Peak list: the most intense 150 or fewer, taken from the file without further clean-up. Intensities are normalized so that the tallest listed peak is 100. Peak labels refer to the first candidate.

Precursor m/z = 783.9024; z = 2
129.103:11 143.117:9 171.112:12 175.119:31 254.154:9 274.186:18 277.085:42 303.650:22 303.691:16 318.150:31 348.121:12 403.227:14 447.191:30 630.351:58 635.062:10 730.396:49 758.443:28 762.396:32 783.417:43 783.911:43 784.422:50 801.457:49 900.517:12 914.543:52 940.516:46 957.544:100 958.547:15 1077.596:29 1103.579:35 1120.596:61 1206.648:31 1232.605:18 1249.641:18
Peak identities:
175.12: y1
274.19: y2
403.23: y3
630.35: y5
801.46: y6
900.52: y7
957.54: y8
1120.60: y9
1249.64: y10
171.11: b2
318.15: b3
447.19: b4
940.52: y8-NH3
1103.58: y9-NH3
1232.61: y10-NH3
143.12: a2
277.09: int. M[Oxidation]E
348.12: int. AM[Oxidation]E
958.55: y8 isotope
Possible identities:
1) VAM[Oxidation]EYGVK[Carbamyl]NLEVR - 0.90
Modifications: oxidation on M3 and carbamylation on K8
Theoretical neutral mass: 1565.7872 Da
Error: +2.0 ppm
Intensity explained: 59%
Bond coverage: 10 of 12
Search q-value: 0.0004
Residues the ladder does not order: V1-A2, N9-L10

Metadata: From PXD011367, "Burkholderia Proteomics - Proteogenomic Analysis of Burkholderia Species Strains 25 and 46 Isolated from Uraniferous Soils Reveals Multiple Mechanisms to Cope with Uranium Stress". Taxon: Burkholderia sp. H5.7(2011). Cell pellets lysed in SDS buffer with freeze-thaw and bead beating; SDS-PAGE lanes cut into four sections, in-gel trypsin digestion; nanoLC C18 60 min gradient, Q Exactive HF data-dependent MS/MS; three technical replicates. Conditions of this sample: strain: SRS-46; genome: SAMN08567954; material: cells; treatment: untreated (no uranium); dose: 0 µM uranium; time: 1 day; medium: 4 M medium with 0.04% yeast extract. Proteins were digested with trypsin.